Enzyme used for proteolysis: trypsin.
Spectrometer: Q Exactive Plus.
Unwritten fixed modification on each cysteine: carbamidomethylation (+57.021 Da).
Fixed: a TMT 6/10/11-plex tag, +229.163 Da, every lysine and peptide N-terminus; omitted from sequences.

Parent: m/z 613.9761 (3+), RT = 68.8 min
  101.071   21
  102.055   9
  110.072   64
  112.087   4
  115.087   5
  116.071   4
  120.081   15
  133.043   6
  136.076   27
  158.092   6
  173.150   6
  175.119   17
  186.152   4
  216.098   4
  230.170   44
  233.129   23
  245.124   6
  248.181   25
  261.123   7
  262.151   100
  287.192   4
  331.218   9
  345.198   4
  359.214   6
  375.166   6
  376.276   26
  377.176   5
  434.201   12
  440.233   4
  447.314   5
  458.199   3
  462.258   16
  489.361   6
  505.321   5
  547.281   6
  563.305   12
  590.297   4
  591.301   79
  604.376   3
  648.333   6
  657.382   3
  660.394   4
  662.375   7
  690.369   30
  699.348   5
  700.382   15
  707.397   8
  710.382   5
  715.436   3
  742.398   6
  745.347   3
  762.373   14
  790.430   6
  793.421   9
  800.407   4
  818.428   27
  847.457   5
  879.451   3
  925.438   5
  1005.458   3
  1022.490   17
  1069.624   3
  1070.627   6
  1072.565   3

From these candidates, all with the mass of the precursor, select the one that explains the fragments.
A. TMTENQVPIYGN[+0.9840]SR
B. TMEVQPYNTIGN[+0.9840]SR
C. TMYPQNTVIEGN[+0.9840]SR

Option: B; peptide: TMEVQPYNTIGN[+0.9840]SR. Tally of matched b and y ions: 7 for A, 14 for B and 6 for C.

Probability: 99%
Annotation: {"immonium Q": 101.071, "immonium E": 102.055, "immonium R-17": 112.087, "immonium Y": 136.076, "y1-17": 158.092, "y1": 175.119, "internal NT": 216.098, "cleaved tag": 230.170, "internal PY-28": 233.129, "y2-17": 245.124, "internal PY": 261.123, "y2": 262.151, "b1": 331.218, "internal PYN": 375.166, "y3": 377.176, "y4": 434.201, "b2": 462.258, "y5": 547.281, "a3": 563.305, "b3": 591.301, "y6": 648.333, "a4": 662.375, "b4": 690.369, "y7-17": 745.347, "y7": 762.373, "a5": 790.430, "b5": 818.428, "y8": 925.438, "y9-17": 1005.458, "y9": 1022.490}